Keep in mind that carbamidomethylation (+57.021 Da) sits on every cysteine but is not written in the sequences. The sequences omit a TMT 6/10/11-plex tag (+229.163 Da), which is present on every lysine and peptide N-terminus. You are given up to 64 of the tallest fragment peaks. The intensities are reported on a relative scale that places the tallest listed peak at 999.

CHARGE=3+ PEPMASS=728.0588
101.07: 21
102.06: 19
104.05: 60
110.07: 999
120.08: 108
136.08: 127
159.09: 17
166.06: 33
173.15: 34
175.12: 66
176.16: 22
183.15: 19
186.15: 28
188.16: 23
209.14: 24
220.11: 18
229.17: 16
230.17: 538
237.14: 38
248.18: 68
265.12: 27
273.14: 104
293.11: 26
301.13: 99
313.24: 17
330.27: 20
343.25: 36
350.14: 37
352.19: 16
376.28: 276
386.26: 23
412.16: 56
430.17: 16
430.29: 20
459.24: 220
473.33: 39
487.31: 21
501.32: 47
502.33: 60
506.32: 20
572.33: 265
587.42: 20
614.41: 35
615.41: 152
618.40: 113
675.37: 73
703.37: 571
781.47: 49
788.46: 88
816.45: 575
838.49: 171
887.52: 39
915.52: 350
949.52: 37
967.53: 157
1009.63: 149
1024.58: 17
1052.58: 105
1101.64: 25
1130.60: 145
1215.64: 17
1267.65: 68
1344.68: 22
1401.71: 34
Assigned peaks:
110.07  immonium H
816.45  b6+
703.37  b5+
230.17  intact tag
915.52  b7+
376.28  y1+
572.33  b4+
459.24  b3+
838.49  y5+
967.53  y6+
1130.60  y7+
136.08  immonium Y
618.40  y3+
1052.58  b8+
273.14  internal-HY-CO
301.13  internal-HY
788.46  a6+
675.37  a5+
1267.65  y8+
104.05  immonium M
412.16  internal-HYE-H2O
781.47  y4+
887.52  a7+
237.14  internal-VH
350.14  internal-YEG
949.52  y6-H2O+
1401.71  b11+
265.12  internal-YE-CO
293.11  internal-YE
209.14  internal-VH-CO
1344.68  b10+
487.31  y2-H2O+
102.06  immonium E
1215.64  b9+
1024.58  a8+
430.17  internal-HYE
Call: GGDLMLVHYEGYLEK
Certainty: 0.99
Alternatives: nothing close
PTMs: only the fixed ones
Chemical formula: C94[13C]8H158N20[15N]2O28S
Calculated mass: 2181.1546 Da
Backbone bonds with an ion: 11 of 14
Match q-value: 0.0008
Source protein: Peptidyl-prolyl cis-trans isomerase FKBP14 (FKBP14, Q9NWM8)
Residues: 44-58
Organism: Homo sapiens
Precursor neutral mass: 2181.155 Da
Order not fixed by the main ion series: G1-D3, L13-E14

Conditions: The sample is from Homo sapiens. Sample details: strain: iPSC line with NKX2-1 GFP and SFTPC tdTomato reporters; material: iPSC-derived alveolar epithelial type 2 cells; genotype: doxycycline-inducible KRAS G12D in AAVS1; extract: whole proteome; tmt mix: doxycycline vs vehicle. Digest: trypsin. Measurements were performed with Q Exactive HF-X as the instrument. Peaks come from MaxQuant's processed lists, in which most multiply charged fragments are given as 1+.